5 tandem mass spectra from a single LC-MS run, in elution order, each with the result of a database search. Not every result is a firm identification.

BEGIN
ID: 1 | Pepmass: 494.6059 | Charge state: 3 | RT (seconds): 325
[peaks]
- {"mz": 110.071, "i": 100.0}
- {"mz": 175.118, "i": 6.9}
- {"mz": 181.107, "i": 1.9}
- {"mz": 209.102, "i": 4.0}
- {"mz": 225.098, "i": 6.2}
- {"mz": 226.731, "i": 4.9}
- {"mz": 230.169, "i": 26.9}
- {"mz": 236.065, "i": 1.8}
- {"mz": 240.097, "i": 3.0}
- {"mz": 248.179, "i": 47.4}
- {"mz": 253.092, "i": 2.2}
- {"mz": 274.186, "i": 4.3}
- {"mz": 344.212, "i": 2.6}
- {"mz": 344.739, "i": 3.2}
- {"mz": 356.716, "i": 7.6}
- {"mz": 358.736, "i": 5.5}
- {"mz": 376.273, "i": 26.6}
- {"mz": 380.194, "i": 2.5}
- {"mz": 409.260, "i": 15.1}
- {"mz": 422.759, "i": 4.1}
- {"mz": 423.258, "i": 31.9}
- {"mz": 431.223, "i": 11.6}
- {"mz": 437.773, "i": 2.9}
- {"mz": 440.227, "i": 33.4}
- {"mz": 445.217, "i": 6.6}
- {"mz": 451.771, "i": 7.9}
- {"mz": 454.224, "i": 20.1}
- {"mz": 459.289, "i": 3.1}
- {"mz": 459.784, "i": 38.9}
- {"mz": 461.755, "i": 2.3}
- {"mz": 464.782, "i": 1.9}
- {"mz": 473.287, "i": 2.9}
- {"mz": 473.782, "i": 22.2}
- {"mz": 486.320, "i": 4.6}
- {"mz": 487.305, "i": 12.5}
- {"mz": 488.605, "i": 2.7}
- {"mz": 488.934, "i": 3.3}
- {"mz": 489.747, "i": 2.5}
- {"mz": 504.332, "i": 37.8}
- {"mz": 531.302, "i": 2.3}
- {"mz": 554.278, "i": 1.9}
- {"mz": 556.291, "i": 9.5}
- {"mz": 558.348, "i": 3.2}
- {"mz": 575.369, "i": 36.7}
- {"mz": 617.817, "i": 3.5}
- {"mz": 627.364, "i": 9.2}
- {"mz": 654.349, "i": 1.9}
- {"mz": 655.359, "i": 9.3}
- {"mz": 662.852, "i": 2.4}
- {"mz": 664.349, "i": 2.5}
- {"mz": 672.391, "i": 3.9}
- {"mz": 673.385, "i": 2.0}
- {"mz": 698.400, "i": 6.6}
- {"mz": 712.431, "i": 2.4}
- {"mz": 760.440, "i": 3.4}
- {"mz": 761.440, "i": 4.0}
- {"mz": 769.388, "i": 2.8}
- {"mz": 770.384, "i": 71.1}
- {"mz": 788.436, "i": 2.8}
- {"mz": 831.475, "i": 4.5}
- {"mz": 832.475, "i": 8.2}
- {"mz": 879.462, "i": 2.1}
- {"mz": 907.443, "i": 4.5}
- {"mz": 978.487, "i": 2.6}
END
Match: [TMT6plex]-QQ[Ammonia-loss]SVDHAQK[TMT6plex] (confidence 35%) / [TMT6plex]-Q[Ammonia-loss]QSVDHAQK[TMT6plex] (confidence 35%)
The peaks do not settle the modification site.
Observed mass: 1480.796 Da
Fragment ions for the first candidate:
110.071: Imm-H
770.384: b5
504.332: y2
575.369: y3
230.169: tag ion
376.273: y1
454.224: b6^2+
487.305: y2-17
556.291: b3
655.359: b4
627.364: a4
356.716: y4^2+
445.217: b6-18^2+
225.098: internal DH-28
486.320: y2-18
907.443: b6
209.102: internal HA
488.934: precursor-17^3+
558.348: y3-17
488.605: precursor-18^3+
978.487: b7
489.747: b7^2+
712.431: y4
253.092: internal DH
554.278: y8-17^2+
181.107: internal HA-28

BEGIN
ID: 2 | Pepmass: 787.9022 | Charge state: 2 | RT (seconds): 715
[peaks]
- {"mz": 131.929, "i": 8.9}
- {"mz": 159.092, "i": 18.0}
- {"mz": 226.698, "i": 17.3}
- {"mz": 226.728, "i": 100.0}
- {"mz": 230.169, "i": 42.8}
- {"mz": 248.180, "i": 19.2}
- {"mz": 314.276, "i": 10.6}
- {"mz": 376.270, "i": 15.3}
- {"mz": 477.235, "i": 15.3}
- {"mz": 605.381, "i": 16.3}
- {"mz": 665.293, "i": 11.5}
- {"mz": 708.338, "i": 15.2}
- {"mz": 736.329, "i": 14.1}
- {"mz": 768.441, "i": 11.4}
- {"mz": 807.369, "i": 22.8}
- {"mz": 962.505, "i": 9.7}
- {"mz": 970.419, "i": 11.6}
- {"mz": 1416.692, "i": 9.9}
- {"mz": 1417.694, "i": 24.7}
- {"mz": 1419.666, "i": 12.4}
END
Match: [TMT6plex]-SC[Carbamidomethyl]MGAAYGTAK[TMT6plex] (confidence 99%)
Chemical formula: C61[13C]8H113N15[15N]2O20S2
Precursor mass error: -6.3 ppm
Observed mass: 1573.790 Da
Fragment ions:
230.169: tag ion
807.369: b6
605.381: y4
477.235: b2
376.270: y1
708.338: a5
736.329: b5
970.419: b7
665.293: b4
768.441: y5

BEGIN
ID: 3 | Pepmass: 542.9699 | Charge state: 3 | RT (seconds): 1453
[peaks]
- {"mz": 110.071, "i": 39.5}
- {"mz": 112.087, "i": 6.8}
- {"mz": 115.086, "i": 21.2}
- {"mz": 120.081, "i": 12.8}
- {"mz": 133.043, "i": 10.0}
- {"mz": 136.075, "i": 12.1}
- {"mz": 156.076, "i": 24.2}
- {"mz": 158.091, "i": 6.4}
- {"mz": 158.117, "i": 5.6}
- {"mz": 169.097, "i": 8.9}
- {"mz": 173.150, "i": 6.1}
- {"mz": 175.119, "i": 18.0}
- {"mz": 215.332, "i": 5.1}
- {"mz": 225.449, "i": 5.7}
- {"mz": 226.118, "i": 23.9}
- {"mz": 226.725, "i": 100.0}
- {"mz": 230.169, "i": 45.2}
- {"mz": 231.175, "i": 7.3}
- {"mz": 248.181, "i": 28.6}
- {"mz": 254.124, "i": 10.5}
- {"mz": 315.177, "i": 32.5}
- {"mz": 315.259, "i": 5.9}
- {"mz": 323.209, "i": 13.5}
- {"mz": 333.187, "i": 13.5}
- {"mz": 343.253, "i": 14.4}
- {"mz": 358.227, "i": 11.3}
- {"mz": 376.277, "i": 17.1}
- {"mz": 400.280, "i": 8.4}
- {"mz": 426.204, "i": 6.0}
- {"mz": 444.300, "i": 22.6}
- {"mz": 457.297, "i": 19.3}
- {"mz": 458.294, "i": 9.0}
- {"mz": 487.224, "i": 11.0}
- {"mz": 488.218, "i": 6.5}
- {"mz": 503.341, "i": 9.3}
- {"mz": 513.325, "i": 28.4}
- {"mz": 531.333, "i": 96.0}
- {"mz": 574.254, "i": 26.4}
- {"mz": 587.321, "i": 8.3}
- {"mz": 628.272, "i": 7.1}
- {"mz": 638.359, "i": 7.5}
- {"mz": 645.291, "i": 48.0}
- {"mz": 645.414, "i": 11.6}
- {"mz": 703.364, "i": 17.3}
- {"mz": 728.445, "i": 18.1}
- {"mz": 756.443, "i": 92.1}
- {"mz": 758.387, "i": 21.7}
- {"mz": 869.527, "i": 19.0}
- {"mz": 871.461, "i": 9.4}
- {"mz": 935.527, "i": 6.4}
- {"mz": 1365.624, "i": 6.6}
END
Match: [TMT6plex]-LTSPQLLASGD[Dehydrated]GTR (confidence 45%) / [TMT6plex]-LTSPQLLAS[Dehydrated]GDGTR (confidence 30%) / [TMT6plex]-LTSPQLLASGDGT[Dehydrated]R (confidence 10%)
The peaks do not settle the modification site.
Observed mass: 1625.888 Da
Fragment ions for the first candidate:
531.333: b3
756.443: b5
645.291: y7
230.169: tag ion
315.177: y3-18
513.325: b3-18
574.254: y6
226.118: internal PQ
444.300: b2
869.527: b6
728.445: a5
175.119: y1
343.253: b1
333.187: y3
487.224: y5
871.461: y9
503.341: a3
231.175: tag ion 13C
628.272: y7-17
112.087: Imm-R-17
158.091: y1-17
315.259: a1

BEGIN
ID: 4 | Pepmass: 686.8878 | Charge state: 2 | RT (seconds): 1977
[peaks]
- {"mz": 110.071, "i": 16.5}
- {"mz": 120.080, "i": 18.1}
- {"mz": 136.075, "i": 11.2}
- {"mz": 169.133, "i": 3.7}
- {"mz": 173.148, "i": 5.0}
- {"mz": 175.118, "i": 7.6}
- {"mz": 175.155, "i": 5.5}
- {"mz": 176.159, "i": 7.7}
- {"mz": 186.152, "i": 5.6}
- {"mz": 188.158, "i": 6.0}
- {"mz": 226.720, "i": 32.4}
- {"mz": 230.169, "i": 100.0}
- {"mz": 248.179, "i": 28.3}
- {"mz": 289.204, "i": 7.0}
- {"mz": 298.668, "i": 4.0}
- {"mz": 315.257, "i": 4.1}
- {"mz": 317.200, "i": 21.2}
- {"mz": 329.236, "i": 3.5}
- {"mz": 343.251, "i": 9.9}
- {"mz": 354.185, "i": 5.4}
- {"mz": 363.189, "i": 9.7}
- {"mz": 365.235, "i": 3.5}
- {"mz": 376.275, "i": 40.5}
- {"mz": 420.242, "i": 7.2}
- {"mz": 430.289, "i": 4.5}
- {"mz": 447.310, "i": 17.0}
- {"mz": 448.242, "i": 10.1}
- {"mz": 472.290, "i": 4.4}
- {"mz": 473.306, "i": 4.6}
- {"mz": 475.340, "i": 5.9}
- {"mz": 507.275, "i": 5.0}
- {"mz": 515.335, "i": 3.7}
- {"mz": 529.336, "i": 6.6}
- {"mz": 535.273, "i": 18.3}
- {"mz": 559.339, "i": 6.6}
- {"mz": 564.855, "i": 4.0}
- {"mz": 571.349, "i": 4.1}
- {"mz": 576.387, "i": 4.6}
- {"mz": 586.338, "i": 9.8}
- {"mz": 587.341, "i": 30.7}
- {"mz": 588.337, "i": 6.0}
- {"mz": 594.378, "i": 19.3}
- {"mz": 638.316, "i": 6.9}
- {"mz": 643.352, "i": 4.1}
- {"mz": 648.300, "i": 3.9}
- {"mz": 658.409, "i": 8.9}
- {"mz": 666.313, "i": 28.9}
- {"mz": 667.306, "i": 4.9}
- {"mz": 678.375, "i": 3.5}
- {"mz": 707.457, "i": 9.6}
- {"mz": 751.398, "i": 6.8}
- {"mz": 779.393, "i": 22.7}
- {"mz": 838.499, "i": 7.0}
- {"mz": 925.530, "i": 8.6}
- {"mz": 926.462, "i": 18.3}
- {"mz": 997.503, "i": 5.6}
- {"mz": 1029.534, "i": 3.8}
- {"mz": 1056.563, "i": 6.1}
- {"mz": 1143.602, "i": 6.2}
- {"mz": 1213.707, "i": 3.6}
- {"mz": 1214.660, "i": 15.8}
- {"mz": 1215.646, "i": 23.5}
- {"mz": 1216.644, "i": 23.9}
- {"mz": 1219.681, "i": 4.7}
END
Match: [TMT6plex]-SMSMIFAK[TMT6plex] (confidence 99%)
Chemical formula: C56[13C]8H107N11[15N]2O15S2
Precursor mass error: -3.6 ppm
Observed mass: 1371.761 Da
Fragment ions:
230.169: tag ion
376.275: y1
666.313: b4
779.393: b5
317.200: b1
594.378: y3
535.273: b3
926.462: b6
120.080: Imm-F
447.310: y2
448.242: b2
707.457: y4
925.530: y6
420.242: a2
838.499: y5
289.204: a1
638.316: a4
751.398: a5
1056.563: y7
997.503: b7
507.275: a3
667.306: b4 13C
430.289: y2-17
648.300: b4-18
678.375: precursor-17^2+

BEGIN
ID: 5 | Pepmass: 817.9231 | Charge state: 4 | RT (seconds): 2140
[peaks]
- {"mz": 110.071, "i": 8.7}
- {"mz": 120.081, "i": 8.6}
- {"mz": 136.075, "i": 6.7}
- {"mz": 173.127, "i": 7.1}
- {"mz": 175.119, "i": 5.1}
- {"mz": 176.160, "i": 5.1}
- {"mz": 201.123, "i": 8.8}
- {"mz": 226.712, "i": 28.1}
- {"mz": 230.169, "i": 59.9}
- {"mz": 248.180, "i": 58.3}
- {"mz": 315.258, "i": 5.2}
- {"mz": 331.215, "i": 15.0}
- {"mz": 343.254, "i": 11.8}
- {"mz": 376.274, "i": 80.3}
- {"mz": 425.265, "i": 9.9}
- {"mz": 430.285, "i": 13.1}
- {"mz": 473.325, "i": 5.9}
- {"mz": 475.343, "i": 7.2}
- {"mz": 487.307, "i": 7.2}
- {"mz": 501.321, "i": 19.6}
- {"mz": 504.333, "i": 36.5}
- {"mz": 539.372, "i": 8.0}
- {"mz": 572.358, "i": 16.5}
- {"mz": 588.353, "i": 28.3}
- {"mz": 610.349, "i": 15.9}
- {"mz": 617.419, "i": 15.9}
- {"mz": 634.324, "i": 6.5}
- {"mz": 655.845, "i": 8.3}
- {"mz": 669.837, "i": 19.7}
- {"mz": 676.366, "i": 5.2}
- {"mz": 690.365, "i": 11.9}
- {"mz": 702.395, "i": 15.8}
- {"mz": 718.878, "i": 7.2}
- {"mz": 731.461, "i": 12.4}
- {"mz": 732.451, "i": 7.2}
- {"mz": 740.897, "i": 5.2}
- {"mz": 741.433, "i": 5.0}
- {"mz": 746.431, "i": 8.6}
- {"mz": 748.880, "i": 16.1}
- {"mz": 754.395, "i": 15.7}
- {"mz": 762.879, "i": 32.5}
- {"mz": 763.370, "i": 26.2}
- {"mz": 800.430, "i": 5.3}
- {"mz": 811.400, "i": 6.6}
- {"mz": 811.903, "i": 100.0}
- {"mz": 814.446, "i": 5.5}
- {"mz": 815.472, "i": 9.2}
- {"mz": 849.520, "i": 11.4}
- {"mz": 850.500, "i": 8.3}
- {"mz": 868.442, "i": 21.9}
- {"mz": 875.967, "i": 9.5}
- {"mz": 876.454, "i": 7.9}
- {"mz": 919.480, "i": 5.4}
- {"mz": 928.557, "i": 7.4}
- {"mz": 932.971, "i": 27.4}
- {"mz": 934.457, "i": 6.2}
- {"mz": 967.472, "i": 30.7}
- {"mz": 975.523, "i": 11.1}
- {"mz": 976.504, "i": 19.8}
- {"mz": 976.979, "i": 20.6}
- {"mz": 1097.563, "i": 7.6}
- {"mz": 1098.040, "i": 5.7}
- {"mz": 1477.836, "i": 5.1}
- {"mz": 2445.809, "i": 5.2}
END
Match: [TMT6plex]-FK[TMT6plex]DC[Carbamidomethyl]PLC[Carbamidomethyl]GADIESIEVDENLQK[TMT6plex] via the M+1 peak (confidence 99%)
Chemical formula: C133[13C]12H234N31[15N]3O46S2
Observed mass: 3267.663 Da (M+1 peak)
Fragment ions:
811.903: b10^2+
376.274: y1
230.169: tag ion
504.333: y2
967.472: b13-18^2+
932.971: b12^2+
868.442: b11^2+
976.504: b13^2+
617.419: y3
610.349: b6^2+
702.395: y10^2+
754.395: b9^2+
731.461: y4
690.365: b7^2+
849.520: b3
975.523: y6
425.265: b3^2+
201.123: internal SI
120.081: Imm-F
1097.563: b15^2+
718.878: b8^2+
487.307: y2-17
173.127: internal SI-28
814.446: y12-18^2+

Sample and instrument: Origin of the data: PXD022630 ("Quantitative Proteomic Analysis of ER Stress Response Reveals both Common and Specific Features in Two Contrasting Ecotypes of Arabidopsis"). This one is from Arabidopsis thaliana. The proteins had been digested by trypsin. How were the spectra acquired? On Q Exactive, using HCD.